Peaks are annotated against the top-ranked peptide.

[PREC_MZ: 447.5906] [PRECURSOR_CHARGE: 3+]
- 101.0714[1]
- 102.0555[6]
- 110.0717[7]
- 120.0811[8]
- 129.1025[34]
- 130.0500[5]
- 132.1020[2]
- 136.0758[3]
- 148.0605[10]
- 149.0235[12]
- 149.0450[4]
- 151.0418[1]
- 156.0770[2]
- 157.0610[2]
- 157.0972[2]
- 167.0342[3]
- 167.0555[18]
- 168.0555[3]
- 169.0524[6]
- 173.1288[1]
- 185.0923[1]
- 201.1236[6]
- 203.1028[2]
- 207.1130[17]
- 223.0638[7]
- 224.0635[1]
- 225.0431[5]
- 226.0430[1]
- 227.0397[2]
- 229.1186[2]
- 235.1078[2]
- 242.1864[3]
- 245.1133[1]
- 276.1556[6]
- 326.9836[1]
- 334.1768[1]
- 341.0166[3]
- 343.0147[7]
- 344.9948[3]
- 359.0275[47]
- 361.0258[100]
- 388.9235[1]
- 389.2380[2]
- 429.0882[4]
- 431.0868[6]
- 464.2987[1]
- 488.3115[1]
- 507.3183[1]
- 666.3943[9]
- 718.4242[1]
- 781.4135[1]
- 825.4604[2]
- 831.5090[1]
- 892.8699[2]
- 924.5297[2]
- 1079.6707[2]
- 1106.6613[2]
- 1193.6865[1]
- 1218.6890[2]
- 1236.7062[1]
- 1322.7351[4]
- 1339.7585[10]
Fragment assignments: a2 (207.1130); y1 (148.0605); immonium F (120.0811); immonium E (102.0555); y2 (276.1556); y1-H2O (130.0500); b2 (235.1078); y3 (389.2380); y9 (1106.6613); y10-NH3 (1236.7062); b10 (1193.6865); y4 (488.3115); immonium Q (101.0714)
Match: SFKKQSFVLKE
Estimated confidence: 90%
Mods: none
Formula: C63H101N15O17
Calculated monoisotopic mass: 1339.7500 Da
Precursor error: -0.0 ppm
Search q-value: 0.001
Protein match: Rho GDP-dissociation inhibitor 1 (ARHGDIA, P52565)
Neutral mass: 1339.750 Da
Stretches of unproven order: S1-F2, K3-F7

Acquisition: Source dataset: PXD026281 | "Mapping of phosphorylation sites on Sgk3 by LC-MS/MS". Material from Homo sapiens was analysed. The sample: strain: HEK 293T cells (expression host); material: purified recombinant Sgk3 protein; extract: GluC digest. The digest was prepared with Glu-C. Spectrometer: Q Exactive. Note that fragments of known charge are reported as if singly charged.